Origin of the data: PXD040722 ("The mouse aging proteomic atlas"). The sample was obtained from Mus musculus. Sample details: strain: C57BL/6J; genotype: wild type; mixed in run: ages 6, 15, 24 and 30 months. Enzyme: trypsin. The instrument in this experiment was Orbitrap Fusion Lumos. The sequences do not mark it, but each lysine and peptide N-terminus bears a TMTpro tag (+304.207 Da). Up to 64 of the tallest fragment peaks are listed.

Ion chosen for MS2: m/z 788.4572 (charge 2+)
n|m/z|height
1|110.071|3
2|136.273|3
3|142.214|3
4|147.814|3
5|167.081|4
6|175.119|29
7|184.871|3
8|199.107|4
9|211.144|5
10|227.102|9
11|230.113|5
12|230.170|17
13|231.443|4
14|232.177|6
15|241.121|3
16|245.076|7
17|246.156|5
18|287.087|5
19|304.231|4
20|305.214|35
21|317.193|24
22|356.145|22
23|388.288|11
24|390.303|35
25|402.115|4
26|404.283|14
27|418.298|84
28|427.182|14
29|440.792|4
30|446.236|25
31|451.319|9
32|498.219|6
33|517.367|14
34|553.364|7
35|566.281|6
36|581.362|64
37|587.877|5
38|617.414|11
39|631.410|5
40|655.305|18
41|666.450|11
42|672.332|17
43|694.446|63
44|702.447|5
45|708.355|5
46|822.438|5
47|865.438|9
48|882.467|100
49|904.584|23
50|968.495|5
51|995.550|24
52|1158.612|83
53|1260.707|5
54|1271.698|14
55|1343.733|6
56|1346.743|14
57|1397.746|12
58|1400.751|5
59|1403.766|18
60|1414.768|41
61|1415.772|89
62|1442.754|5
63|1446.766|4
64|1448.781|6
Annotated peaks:
175.119 y1 +R
246.156 y2 +A
317.193 y3 +A
446.236 y4 +E
672.332 y6 +PE
882.467 y8 +PL
995.550 y9 +I
1158.612 y10 +Y
418.298 b1 +I
581.362 b2 +Y
694.446 b3 +I
904.584 b5 +PL
655.305 y6-NH3
865.438 y8-NH3
390.303 a1
553.364 a2
666.450 a3
199.107 int PE-CO
211.144 int IP
227.102 int PE
356.145 int PEE
427.182 int PEEA
498.219 int PEEAA
566.281 int PLPEE
305.214 cleaved tag
Candidate: IYIPLPEEAAR
Estimated confidence: 0.99
Other contenders: n/a
Modified residues: only the fixed ones; Chemical formula: C67[13C]7H119N15[15N]2O20; Calculated mass: 1574.8993 Da; Error: +0.4 ppm; Explained intensity: 65%; Neutral mass: 1574.900 Da; Stretches of unproven order: P4-L5, P6-E7